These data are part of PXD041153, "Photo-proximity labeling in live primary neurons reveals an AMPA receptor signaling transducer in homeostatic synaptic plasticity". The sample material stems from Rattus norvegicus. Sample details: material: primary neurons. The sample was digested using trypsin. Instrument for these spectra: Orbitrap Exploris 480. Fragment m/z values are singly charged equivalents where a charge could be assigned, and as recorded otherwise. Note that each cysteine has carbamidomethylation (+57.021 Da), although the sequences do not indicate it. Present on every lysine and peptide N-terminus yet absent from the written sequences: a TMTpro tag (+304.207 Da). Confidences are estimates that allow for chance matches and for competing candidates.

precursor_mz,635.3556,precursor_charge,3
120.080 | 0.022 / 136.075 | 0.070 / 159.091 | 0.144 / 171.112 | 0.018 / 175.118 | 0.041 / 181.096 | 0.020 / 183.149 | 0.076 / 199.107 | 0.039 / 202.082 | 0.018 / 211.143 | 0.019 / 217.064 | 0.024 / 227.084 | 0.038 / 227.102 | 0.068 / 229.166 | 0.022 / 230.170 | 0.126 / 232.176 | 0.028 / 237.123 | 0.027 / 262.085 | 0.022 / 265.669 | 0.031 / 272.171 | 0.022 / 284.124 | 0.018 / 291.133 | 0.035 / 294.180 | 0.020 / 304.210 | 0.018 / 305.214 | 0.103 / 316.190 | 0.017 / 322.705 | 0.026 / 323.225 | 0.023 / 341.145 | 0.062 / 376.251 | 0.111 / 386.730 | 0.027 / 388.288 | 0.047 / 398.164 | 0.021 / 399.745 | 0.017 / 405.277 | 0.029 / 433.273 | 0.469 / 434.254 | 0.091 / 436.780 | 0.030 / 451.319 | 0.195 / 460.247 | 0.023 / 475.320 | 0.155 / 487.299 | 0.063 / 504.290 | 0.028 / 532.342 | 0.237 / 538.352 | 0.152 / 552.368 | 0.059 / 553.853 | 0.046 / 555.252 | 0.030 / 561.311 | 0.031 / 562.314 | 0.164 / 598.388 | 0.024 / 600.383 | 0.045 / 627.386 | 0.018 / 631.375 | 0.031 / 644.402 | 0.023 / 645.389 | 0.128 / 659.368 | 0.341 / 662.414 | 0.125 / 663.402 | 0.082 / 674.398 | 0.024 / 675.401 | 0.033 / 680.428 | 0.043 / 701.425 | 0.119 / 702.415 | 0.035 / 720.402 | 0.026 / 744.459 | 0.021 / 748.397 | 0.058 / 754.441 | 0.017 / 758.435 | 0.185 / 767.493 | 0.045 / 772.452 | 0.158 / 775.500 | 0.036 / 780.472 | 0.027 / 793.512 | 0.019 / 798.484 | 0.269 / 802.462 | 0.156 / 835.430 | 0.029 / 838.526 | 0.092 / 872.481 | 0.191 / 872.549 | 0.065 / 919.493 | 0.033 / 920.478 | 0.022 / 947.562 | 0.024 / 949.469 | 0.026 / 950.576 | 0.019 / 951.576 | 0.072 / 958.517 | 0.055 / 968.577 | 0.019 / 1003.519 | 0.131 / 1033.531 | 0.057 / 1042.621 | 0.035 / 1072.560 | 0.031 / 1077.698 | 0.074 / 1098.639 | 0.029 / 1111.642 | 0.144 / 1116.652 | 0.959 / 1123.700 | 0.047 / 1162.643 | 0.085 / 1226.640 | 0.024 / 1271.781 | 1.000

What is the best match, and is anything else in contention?
  AVGPENMVTYSK (firm, 99%)

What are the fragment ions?
- 451.319: y1
- 538.352: y2
- 802.462: y4
- 376.251: b1
- 475.320: b2
- 532.342: b3
- 758.435: b5
- 872.481: b6
- 1003.519: b7
- 136.075: imm. Y
- 305.214: whole tag

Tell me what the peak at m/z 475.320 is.
m/z 475.320 is labelled b2, which refers to the first 2 residues (AV), charge 1+.

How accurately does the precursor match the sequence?
By calculation the m/z is 635.3530, which means an error of +4.2 ppm.

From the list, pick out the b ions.
b1, b2, b3, b5, b6 and b7.

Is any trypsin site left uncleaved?
No.